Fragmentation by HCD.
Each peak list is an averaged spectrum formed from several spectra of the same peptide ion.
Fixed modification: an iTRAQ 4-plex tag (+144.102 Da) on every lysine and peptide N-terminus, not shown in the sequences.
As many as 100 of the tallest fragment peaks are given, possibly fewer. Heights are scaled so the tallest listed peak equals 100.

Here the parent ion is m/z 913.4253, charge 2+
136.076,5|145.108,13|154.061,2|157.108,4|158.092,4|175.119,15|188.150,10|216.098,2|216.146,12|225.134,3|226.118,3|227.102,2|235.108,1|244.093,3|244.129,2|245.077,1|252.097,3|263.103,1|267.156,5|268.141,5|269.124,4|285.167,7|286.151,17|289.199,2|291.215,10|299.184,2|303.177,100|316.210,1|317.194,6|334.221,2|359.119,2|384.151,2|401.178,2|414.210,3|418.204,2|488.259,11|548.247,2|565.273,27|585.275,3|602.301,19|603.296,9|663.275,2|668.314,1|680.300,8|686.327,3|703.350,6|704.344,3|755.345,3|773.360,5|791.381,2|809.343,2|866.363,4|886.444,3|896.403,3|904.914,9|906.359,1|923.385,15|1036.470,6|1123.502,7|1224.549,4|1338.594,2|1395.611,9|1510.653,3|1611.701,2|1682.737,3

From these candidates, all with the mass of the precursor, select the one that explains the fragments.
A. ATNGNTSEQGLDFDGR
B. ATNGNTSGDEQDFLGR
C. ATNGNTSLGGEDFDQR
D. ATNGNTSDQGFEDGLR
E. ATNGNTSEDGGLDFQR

C. In terms of matched b and y ions, the counts are 12 for A, 12 for B, 18 for C, 12 for D and 14 for E.

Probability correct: 99%
Peak identities: {"145.11": "tag ion", "157.11": "y1-H2O", "158.09": "y1-NH3", "175.12": "y1", "188.15": "a1", "216.10": "internal TN", "216.15": "b1", "235.11": "internal DF-CO", "244.09": "internal DQ", "245.08": "internal ED", "263.10": "internal DF", "285.17": "y2-H2O", "286.15": "y2-NH3", "289.20": "a2", "299.18": "b2-H2O", "303.18": "y2", "317.19": "b2", "359.12": "internal GGED", "401.18": "y3-NH3", "414.21": "b3-NH3", "418.20": "y3", "488.26": "b4", "548.25": "y4-NH3", "565.27": "y4", "585.28": "b5-NH3", "602.30": "b5", "603.30": "b5 isotope", "663.28": "y5-NH3", "680.30": "y5", "686.33": "b6-NH3", "703.35": "b6", "704.34": "b6 isotope", "773.36": "b7-NH3", "809.34": "y6", "866.36": "y7", "886.44": "b8-NH3", "904.91": "p-NH3^2+", "906.36": "y8-NH3", "923.39": "y8", "1036.47": "y9", "1123.50": "y10", "1224.55": "y11", "1338.59": "y12", "1395.61": "y13"}